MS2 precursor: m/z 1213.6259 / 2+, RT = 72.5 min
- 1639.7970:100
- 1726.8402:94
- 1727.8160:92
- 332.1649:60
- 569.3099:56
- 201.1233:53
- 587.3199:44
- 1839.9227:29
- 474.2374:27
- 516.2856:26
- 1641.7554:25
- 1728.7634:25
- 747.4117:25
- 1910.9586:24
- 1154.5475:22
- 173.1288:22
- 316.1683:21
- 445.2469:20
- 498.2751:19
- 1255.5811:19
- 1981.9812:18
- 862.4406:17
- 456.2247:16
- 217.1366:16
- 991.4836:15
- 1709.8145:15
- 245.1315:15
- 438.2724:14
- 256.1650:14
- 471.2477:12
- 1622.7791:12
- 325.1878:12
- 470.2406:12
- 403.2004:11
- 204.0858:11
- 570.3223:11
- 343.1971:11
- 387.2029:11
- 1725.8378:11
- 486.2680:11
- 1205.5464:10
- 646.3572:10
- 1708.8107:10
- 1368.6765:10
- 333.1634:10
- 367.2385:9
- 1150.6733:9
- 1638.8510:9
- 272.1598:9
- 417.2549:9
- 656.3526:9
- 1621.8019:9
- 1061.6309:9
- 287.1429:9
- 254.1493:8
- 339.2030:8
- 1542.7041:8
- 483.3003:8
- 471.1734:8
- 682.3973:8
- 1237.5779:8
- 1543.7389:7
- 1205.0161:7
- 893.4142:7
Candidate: TVMIAAISPSSLTYEDTYNTLK(+8) [99%]
Formula: C101[13C]6H172N22[15N]2O37S; Error: +8.0 ppm; Bond coverage: 15 of 21; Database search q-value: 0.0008; Neutral mass: 2425.237 Da; Order not fixed by the main ion series: T1-V2, P9-S11, N19-K22
Fragment assignments: 483.3003: y4+, 646.3572: y5+, 747.4117: y6+, 862.4406: y7+, 991.4836: y8+, 1154.5475: y9+, 1255.5811: y10+, 1368.6765: y11+, 1639.7970: y14+, 1726.8402: y15+, 1839.9227: y16+, 1910.9586: y17+, 1981.9812: y18+, 201.1233: b2+, 332.1649: b3+, 445.2469: b4+, 516.2856: b5+, 587.3199: b6+, 1237.5779: y10-H2O+, 1621.8019: y14-H2O+, 1622.7791: y14-NH3+, 1708.8107: y15-H2O+, 1709.8145: y15-NH3+, 498.2751: b5-H2O+, 569.3099: b6-H2O+, 682.3973: b7-H2O+, 173.1288: a2+, 417.2549: a4+, 217.1366: int. MI-CO, 245.1315: int. MI, 254.1493: int. AIS-H2O, 256.1650: int. IAA, 272.1598: int. AIS, 316.1683: int. MIA, 343.1971: int. AAIS

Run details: Material from Homo sapiens was analysed. The study asks how cells tolerate RNA damage caused by the chemotherapeutic nucleoside analogue azacytidine, and identifies RNF25 as a resistance factor and GCN1/GCN2 as mediators of the integrated stress response. Triple-SILAC-labelled HAP1 cells of different genotypes (control AAVS, RNF25, GCN1 or GCN2 knockout) were treated with cytidine or azacytidine for 4 hours. Labels were pooled, and ubiquitylome (diGly) and phosphoproteome enrichments were analysed. Recorded for this sample: strain: HAP1; material: cells; dose: 5 µM; time: 4 hours; extract: diGly (ubiquitin remnant) peptide enrichment. The protein sample was treated with trypsin for digestion. Mass spectrometer Q Exactive Plus, fragmentation HCD.